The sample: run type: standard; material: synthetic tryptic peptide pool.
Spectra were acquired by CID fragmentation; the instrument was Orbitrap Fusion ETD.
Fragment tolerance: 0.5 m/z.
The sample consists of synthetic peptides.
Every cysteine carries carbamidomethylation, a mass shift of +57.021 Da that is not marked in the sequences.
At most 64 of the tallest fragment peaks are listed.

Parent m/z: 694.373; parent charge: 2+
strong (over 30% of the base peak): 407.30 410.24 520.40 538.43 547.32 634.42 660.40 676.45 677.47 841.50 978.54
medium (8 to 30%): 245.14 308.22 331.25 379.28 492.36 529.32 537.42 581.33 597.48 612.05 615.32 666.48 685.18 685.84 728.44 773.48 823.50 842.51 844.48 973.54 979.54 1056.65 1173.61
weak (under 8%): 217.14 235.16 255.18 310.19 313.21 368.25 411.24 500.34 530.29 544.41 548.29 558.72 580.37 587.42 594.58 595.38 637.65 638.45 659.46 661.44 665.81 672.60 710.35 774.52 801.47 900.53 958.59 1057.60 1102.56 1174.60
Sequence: ITAEEALLHPFF, 0.99
Molecular formula: C67H98N14O18
Calculated mass: 1386.7184 Da
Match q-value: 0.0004
Measured neutral mass: 1386.731 Da
Termini: one end was not made by the enzyme
Matched peaks: y2 at 313.21, y3 at 410.24, y3 M+1 at 411.24, y4-18 at 529.32, b10^2 at 538.43, b5 at 544.41, y4 at 547.32, y4 M+1 at 548.29, b11^2 at 612.05, b6 at 615.32, y5 at 660.40, y5 M+1 at 661.44, precursor-18^2 at 685.18, b7-18 at 710.35, b7 at 728.44, y6 at 773.48, y6 M+1 at 774.52, b8-18 at 823.50, b8 at 841.50, b8 M+1 at 842.51, y7 at 844.48, y8 at 973.54, b9 at 978.54, b9 M+1 at 979.54, y9 at 1102.56, y10 at 1173.61, y10 M+1 at 1174.60